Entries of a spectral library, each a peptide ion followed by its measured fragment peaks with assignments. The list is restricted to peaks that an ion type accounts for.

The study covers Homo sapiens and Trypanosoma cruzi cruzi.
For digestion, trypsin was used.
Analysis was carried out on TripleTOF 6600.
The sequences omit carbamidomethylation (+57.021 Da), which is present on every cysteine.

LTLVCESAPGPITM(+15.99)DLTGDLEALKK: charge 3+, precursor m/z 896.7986
BEGIN PEAKS
129.10/3 <y1-H2O>
133.04/2 <imm(C(cam))>
147.11/2 <y1>
187.14/6 <a2>
197.13/7 <b2-H2O>
215.14/20 <b2>
275.21/4 <y2>
290.08/3 <int CE>
310.21/41 <b3-H2O>
314.21/2 <int TLV>
328.22/15 <b3>
359.10/2 <int CES-H2O>
365.22/4 <int PGPI>
377.11/2 <int CES>
399.30/5 <a4>
427.29/10 <b4>
448.15/3 <int CESA>
459.33/4 <y4>
588.36/2 <y5>
698.36/2 <b6-H2O>
701.45/7 <y6>
725.88/3 <y13++>
785.38/3 <b7-H2O>
816.47/3 <y7>
830.94/4 <y15++>
856.43/8 <b8-H2O>
859.46/4 <y16++>
873.50/10 <y8>
874.44/8 <b8>
875.98/14 <y17-CH4SO++>
898.97/4 <y17-H2O++>
907.98/100 <y17++>
943.50/18 <y18++>
974.55/17 <y9>
1028.50/3 <b10>
1042.52/3 <y20-H2O++>
1051.54/7 <y20++>
1087.64/6 <y10>
1202.67/9 <y11>
1285.69/3 <y12-CH4SO>
1349.70/5 <y12>
1386.74/5 <y13-CH4SO>
1450.75/15 <y13>
1973.03/11 <y19>
2244.08/2 <y21-H2O>
2262.09/30 <y21>
2361.16/7 <y22>
END PEAKS
Estimated confidence: 99%

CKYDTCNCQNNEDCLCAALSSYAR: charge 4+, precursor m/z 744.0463
BEGIN PEAKS
133.05/28 <a1>
136.08/18 <imm(Y)>
175.12/16 <y1>
201.12/7 <int LS>
229.13/8 <y2-NH3>
289.13/8 <b2>
303.11/12 <int CAA>
359.12/10 <int NED>
409.22/18 <y3>
452.20/10 <b3>
496.25/28 <y4>
567.23/9 <b4>
583.28/100 <y5>
650.25/8 <b5-H2O>
668.28/9 <b5>
696.37/79 <y6>
767.40/85 <y7>
794.28/10 <b12++>
820.44/6 <y8-H2O>
828.31/8 <b6>
838.44/72 <y8>
942.33/6 <b7>
998.47/48 <y9>
1102.36/12 <b8>
1111.56/7 <y10>
1230.43/13 <b9>
1441.48/9 <b11-NH3>
1458.52/6 <b11>
1685.58/11 <b13-NH3>
1702.60/14 <b13>
END PEAKS
Estimated confidence: 99%